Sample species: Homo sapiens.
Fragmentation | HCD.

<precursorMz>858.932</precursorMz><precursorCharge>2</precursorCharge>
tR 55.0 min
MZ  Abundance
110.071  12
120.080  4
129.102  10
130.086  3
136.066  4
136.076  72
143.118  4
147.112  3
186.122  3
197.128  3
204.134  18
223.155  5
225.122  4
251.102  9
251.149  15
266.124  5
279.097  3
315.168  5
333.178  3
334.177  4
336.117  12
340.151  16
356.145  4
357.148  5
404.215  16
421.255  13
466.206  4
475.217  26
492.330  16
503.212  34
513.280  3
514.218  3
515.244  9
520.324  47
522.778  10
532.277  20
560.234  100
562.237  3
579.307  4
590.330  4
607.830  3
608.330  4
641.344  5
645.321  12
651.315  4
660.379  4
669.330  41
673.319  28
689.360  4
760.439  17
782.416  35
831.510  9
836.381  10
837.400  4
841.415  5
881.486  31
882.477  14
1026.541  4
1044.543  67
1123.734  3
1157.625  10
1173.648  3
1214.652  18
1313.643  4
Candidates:
#1 (-17.03)-QLDYGIYVIHQAEGK (0.99)
Modifications: cyclisation to pyroglutamate on the N-terminus | Formula: C79H117N19O24 | Monoisotopic mass: 1715.8519 Da | Intensity explained: 80% | Bonds covered: 13 of 14 | Taxon: Homo sapiens | Residues the ladder does not order: Q1-L2
Identified fragments: 147.112 (y1 +K), 204.134 (y2 +G), 333.178 (y3 +E), 404.215 (y4 +A), 532.277 (y5 +Q), 669.330 (y6 +H), 782.416 (y7 +I), 881.486 (y8 +V), 1044.543 (y9 +Y), 522.778 (y9^2), 1157.625 (y10 +I), 1214.652 (y11 +G), 607.830 (y11^2), 689.360 (y12^2 +Y), 225.122 (b2 +(-17.03)-QL), 340.151 (b3 +D), 503.212 (b4 +Y), 560.234 (b5 +G), 673.319 (b6 +I), 836.381 (b7 +Y), 1313.643 (b11), 129.102 (y1-18), 130.086 (y1-17), 186.122 (y2-18), 315.168 (y3-18), 515.244 (y5-17), 651.315 (y6-18), 1026.541 (y9-18), 197.128 (a2), 475.217 (a4), 645.321 (a6), 223.155 (IH-28 internal), 251.102 (DY-28 internal), 251.149 (IH internal), 266.124 (HQ internal), 279.097 (DY internal), 334.177 (YGI internal), 336.117 (DYG internal), 466.206 (HQAE internal), 513.280 (YVIH internal), 110.071 (Imm-H), 136.076 (Imm-Y), 608.330 (y11^2 isotope)